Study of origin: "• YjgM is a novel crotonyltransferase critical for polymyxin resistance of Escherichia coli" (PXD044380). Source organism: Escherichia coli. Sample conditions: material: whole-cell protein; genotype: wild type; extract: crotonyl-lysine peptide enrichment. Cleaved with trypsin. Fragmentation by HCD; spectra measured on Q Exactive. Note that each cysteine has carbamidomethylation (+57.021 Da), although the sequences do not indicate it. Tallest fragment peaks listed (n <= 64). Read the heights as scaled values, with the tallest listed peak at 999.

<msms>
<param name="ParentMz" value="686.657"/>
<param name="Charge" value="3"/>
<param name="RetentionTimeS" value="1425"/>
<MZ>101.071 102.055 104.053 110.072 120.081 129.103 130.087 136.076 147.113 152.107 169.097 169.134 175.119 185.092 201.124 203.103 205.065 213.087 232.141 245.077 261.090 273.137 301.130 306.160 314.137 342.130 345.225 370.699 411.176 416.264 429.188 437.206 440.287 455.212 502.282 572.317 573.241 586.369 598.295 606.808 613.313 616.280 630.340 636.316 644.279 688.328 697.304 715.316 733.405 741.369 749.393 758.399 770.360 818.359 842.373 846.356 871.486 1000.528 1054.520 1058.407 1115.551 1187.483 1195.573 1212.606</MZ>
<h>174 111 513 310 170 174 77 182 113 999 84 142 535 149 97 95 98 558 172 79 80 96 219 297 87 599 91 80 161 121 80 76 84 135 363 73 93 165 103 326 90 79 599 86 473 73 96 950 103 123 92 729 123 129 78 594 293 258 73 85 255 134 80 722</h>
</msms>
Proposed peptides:
- HYQSGAAMPDELQQK[+68.0262]MR, 99%
Mods: crotonylation on K15
Neutral mass: 2056.949 Da
Matched peaks:
715.316: b7
758.399: y5
1212.606: y9
630.340: y4
342.130: int PDE
846.356: b8
213.087: int PD
175.119: y1
104.053: immonium M
644.279: b6
502.282: y3
606.808: y9++
110.072: immonium H
306.160: y2
871.486: y6
1000.528: y7
1115.551: y8
301.130: b2
136.076: immonium Y
101.071: immonium Q
411.176: b3-H2O
185.092: int PD-CO
455.212: int PDEL
1187.483: b11
818.359: a8
741.369: y5-NH3
102.055: immonium E
598.295: y9-NH3++
697.304: b7-H2O
273.137: a2
573.241: b5
613.313: y4-NH3
1195.573: y9-NH3
429.188: b3
245.077: int DE
616.280: a6